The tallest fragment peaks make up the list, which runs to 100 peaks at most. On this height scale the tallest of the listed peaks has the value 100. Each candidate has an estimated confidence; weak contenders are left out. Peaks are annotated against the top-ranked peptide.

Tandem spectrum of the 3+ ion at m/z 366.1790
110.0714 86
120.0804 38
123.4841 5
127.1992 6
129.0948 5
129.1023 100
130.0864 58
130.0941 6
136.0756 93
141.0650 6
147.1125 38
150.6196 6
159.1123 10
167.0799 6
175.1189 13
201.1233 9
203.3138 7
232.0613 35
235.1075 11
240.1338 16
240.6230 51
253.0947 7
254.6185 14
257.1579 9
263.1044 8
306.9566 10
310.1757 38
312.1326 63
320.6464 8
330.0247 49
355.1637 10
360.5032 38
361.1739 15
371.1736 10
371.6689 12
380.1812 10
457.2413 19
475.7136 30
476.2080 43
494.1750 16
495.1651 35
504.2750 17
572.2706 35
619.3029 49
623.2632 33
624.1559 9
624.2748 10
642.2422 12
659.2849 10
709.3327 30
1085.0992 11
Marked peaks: 110.07: immonium H; 120.08: b2-H2O^2; 129.10: y1-H2O; 130.09: y1-NH3; 136.08: immonium Y; 147.11: y1; 235.11: DF-CO internal; 240.13: b2-NH3; 253.09: HD internal; 254.62: b4-NH3^2; 257.16: b2; 263.10: DF internal; 310.18: y2; 312.13: b5-NH3^2; 320.65: b5^2; 355.16: y5^2; 360.50: p-NH3^3; 371.17: b3-NH3; 457.24: y3; 475.71: b7^2; 476.21: y7-NH3^2; 572.27: y4; 623.26: b5-NH3; 709.33: y5
Top candidate: KQMHDFYK [0.99]
Chemical formula: C50H73N13O13S
Calculated monoisotopic mass: 1095.5172 Da
Explained intensity: 66%
Backbone bonds with an ion: 6 of 7
Species: Homo sapiens
Residues the ladder does not order: K1-Q2

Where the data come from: The biological material was derived from Homo sapiens. The sample was digested using trypsin. Dissociation method: HCD.